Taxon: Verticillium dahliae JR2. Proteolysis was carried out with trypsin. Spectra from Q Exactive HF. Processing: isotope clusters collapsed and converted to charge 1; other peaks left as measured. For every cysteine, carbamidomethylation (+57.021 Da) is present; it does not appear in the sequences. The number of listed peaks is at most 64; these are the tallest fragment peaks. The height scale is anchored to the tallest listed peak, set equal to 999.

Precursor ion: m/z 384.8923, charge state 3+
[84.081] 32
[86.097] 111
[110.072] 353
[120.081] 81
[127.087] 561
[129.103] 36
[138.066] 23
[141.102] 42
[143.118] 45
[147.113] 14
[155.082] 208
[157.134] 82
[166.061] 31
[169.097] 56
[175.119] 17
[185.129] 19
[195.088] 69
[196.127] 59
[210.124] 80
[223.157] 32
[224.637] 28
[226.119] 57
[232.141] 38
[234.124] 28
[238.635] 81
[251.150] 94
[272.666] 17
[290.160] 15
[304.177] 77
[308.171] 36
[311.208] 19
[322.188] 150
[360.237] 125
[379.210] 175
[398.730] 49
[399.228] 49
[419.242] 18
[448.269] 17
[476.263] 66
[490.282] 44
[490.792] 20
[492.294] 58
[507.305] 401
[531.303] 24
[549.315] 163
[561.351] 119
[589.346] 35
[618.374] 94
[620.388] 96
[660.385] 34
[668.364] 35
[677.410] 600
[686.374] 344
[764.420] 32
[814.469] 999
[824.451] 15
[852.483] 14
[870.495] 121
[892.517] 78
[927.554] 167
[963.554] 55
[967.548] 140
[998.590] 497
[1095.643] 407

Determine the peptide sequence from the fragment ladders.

Precursor m/z 384.8923 at 3+ works out to 1151.655 Da neutral mass.

Stepping through the y ions from the C-terminus, beginning from water plus a proton (19.018):
y1 147.113: +128.095 = K
y3 360.237: +213.124 = perhaps G + R, or N + V (order unknown)
y4 507.305: +147.068 = F
y5 620.388: +113.083 = L/I
y6 677.410: +57.022 = G
y7 814.469: +137.059 = H
y8 927.554: +113.085 = L/I
y9 998.590: +71.036 = A
y10 1095.643: +97.053 = P
From: last y ion; to: whole peptide (MH+); difference: 57.02 = G

In the b series, reading runs from the N-terminus and begins at a proton (1.007):
b2 155.082: +154.075 = perhaps G + P (order unknown)
b3 226.119: +71.037 = A
b5 476.263: +250.144 = perhaps H + L/I (order unknown)

Reading, N- to C-terminus: GPALHGLF[213.124]K (unresolved stretches are given as masses). L stands for leucine or isoleucine, which have the same mass.

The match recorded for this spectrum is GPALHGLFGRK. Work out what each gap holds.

The gap of 213.124 is GR, calculated 213.123.
The whole peptide comes to 1151.656 Da, against 1151.655 measured.

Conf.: near certain
Ions assigned: imm. K-NH3 = 84.08; imm. L/I = 86.10; imm. H = 110.07; imm. F = 120.08; a2 = 127.09; y1-H2O = 129.10; internal-PA-CO = 141.10; y1 = 147.11; b2 = 155.08; internal-AL-CO = 157.13; internal-PA = 169.10; internal-AL = 185.13; internal-HG = 195.09; internal-LH-CO = 223.16; b3 = 226.12; b5 2+ = 238.64; internal-LH = 251.15; internal-LHG = 308.17; internal-ALH = 322.19; y3 = 360.24; internal-ALHG = 379.21; y7-NH3 2+ = 399.23; internal-PALH = 419.24; a5 = 448.27; b5 = 476.26; y4-NH3 = 490.28; y4 = 507.31; internal-PALHGL = 589.35; y5 = 620.39; y6-NH3 = 660.39; y6 = 677.41; y7 = 814.47; y8 = 927.55; y9 = 998.59; y10 = 1095.64